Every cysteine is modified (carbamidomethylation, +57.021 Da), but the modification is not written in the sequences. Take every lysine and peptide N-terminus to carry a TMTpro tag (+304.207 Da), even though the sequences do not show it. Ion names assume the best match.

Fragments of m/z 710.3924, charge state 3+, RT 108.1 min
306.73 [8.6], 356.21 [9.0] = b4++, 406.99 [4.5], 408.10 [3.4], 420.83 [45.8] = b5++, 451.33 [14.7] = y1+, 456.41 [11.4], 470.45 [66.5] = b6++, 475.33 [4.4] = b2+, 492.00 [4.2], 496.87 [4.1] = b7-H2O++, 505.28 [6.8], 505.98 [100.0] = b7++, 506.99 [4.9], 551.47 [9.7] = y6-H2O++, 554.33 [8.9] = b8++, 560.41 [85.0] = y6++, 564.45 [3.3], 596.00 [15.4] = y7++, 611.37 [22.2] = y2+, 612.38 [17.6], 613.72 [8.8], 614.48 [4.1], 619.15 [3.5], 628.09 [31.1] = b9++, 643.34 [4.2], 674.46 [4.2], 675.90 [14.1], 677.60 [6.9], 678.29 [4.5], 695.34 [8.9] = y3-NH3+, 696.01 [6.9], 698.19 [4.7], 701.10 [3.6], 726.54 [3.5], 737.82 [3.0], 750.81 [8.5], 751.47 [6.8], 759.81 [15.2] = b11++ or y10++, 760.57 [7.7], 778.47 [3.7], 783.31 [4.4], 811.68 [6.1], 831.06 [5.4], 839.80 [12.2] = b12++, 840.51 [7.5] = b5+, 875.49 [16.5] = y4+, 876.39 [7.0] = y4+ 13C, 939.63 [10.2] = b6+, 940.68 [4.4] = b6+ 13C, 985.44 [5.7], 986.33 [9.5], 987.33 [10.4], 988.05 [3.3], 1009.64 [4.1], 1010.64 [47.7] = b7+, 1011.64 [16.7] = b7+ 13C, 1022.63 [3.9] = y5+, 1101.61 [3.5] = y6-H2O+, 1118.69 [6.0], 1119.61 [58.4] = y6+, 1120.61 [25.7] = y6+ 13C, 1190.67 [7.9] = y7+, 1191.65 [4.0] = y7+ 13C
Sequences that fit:
#1 VAHVEVAPFYTCK	99%
PTMs: only the fixed ones
Formula: C86[13C]14H155N19[15N]4O25S
Bond coverage: 9 of 12
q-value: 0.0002
Protein match: Solute carrier family 53 member 1 (XPR1, Q9UBH6)
Taxon: Homo sapiens
Measured neutral mass: 2128.155 Da

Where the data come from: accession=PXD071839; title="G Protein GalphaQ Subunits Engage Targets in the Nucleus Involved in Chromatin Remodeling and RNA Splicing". Species sampled: Homo sapiens. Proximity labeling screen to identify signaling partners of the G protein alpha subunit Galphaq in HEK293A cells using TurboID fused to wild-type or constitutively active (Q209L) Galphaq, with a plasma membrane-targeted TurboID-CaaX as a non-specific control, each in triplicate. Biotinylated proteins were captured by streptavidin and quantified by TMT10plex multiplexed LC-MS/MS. Conditions of this sample: strain: HEK293A; material: cells; extract: streptavidin pulldown of biotinylated proteins; multiplexed conditions: Galphaq(Q209L)-TurboID, Galphaq(wild type)-TurboID, TurboID-CaaX control. The proteins had been digested by trypsin. The instrument was Orbitrap Fusion, and the fragmentation method was CID. Fragments were measured at unit resolution, so match them within 0.5 m/z.